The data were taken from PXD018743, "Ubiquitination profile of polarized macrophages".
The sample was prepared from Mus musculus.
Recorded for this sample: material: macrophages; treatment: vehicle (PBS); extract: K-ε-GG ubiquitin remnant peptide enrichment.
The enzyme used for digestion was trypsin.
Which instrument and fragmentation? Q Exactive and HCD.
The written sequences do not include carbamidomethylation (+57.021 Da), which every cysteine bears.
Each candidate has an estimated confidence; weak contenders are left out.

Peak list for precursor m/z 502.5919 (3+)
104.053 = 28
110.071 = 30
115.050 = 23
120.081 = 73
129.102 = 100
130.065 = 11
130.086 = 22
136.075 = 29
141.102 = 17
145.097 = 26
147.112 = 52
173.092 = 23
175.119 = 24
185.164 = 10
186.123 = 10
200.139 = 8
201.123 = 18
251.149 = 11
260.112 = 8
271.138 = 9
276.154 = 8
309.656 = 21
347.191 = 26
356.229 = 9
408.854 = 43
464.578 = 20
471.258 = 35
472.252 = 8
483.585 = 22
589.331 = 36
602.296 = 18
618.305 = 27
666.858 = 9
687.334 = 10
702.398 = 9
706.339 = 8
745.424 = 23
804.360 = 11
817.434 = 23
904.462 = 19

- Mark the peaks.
  147.11	y1
276.15	y2
347.19	y3
589.33	y4
817.43	y6
904.46	y7
464.58	y11+++
483.59	y12+++
115.05	b2
356.23	b4
471.26	b5
602.30	b6
804.36	b8
129.10	y1-H2O
130.09	y1-NH3
104.05	imm M

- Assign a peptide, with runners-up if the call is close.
  GGKLDMSDLK(+114.04)AEK [0.99]